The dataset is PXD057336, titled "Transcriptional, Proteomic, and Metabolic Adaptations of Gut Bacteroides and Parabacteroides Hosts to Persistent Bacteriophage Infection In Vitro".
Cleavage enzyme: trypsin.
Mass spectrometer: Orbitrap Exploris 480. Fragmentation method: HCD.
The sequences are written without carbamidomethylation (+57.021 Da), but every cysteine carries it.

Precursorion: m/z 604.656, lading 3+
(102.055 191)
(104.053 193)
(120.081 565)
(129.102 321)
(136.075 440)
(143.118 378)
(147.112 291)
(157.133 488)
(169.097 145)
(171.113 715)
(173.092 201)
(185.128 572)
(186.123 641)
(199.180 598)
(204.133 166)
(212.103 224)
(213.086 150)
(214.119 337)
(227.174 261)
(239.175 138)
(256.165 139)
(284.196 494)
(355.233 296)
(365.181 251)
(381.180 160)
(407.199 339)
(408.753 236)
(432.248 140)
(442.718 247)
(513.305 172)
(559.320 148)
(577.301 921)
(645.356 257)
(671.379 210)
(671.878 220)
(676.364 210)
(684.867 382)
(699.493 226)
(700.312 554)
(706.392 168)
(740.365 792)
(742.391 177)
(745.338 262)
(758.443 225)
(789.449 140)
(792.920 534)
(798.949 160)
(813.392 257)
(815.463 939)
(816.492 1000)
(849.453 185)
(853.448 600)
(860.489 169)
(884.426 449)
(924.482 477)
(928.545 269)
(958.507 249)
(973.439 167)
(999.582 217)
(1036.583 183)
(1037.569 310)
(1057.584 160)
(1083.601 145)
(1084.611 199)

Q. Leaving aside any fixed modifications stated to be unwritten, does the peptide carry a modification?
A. No, there is none to report.

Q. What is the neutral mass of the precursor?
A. The expression (m/z − 1.00728) × 3 evaluates to 1810.946 Da.

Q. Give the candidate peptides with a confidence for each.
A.
* ACKGDPALALGLNVVEGK	90%

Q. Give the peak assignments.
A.
- 102.055: imm. E
- 129.102: y1-H2O
- 147.112: y1
- 186.123: y2-H2O
- 204.133: y2
- 256.165: internal-ALA
- 284.196: internal-LGL
- 355.233: internal-LALG
- 407.199: b8^2
- 432.248: y4
- 442.718: b9^2
- 513.305: y5-H2O
- 645.356: y6
- 700.312: b7
- 758.443: y7
- 813.392: b8
- 815.463: y8
- 884.426: b9
- 928.545: y9
- 999.582: y10

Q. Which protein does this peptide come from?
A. Alanine dehydrogenase (ald, A0A415A1W5, Bacteroides intestinalis), residues 332 to 349.

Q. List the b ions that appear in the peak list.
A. b7, b8 and b9.

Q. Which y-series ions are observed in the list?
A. y1, y2, y4, y6, y7, y8, y9 and y10.

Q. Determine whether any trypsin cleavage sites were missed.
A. 1 missed, following K3.